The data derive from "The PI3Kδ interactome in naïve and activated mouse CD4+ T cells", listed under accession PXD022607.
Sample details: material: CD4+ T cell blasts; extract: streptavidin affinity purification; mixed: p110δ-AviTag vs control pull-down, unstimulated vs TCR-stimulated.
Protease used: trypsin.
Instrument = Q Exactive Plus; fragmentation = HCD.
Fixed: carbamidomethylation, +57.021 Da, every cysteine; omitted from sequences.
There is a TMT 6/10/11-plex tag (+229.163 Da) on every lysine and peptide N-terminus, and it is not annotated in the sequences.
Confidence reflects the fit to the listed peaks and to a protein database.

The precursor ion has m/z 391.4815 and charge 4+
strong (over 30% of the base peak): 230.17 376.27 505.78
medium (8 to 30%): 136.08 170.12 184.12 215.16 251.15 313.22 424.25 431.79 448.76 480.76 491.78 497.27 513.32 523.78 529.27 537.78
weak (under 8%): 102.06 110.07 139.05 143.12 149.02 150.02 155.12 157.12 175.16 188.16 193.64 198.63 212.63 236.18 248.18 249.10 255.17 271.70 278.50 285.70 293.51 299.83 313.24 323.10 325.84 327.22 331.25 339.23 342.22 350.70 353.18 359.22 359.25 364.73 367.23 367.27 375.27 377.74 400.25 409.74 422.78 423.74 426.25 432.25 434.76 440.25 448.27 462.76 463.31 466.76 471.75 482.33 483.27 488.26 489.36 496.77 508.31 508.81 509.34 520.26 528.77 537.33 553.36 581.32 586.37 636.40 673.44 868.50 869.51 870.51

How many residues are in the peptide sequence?
It contains 9 residues.

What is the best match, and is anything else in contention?
RLAM(ox)ENNIK
Estimated confidence: very high

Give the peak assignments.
[(376.27, "y1"), (489.36, "y2"), (497.27, "y6 2+"), (193.64, "b1 2+"), (285.70, "b3 2+"), (359.22, "b4 2+"), (423.74, "b5 2+"), (480.76, "b6 2+"), (537.78, "b7 2+"), (359.25, "y1-NH3"), (586.37, "y3-NH3"), (488.26, "y6-H2O 2+"), (482.33, "b2-NH3"), (553.36, "b3-NH3"), (350.70, "b4-NH3 2+"), (471.75, "b6-H2O 2+"), (528.77, "b7-H2O 2+"), (529.27, "b7-NH3 2+"), (102.06, "imm(E)"), (230.17, "tag ion")]